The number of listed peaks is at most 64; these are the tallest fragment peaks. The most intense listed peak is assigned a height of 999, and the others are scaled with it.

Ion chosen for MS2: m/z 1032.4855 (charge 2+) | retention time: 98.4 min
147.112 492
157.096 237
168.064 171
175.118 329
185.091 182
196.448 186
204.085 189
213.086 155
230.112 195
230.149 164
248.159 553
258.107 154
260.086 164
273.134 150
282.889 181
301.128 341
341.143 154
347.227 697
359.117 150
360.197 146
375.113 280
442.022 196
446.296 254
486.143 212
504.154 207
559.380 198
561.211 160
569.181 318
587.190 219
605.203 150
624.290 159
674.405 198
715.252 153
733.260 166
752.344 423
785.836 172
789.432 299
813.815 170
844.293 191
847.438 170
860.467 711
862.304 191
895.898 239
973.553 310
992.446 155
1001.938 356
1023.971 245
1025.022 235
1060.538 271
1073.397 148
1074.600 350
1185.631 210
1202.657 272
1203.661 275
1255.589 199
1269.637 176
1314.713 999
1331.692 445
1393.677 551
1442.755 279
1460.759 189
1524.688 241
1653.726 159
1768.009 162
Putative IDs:
  SGDDETQEQTIADDLVVTK (0.99)
Elemental formula: C84H138N22O38 | Monoisotopic mass: 2062.9542 Da | Precursor error: +1.1 ppm | Cleavages seen: 16 of 18 | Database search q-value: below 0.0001 | Source protein: Proliferation-associated 2G4, b (pa2g4b, A0A671VN43) | Organism: Sparus aurata
Identified fragments:
147.112,y1
230.112,internal TQ
230.149,y2-H2O
248.159,y2
258.107,internal QE
260.086,b3
347.227,y3
375.113,b4
446.296,y4
486.143,b5-H2O
504.154,b5
559.380,y5
587.190,b6-H2O
605.203,b6
674.405,y6
715.252,b7-H2O
733.260,b7
789.432,y7
844.293,b8-H2O
860.467,y8
862.304,b8
973.553,y9
1023.971,precursor-NH3++
1073.397,b10-H2O
1074.600,y10
1185.631,y11-NH3
1202.657,y11
1203.661,y11 13C
1331.692,y12

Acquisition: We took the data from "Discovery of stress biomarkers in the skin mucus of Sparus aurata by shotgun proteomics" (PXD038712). The sample was prepared from Sparus aurata. Proteolytic enzyme: trypsin. Data acquired on Q Exactive.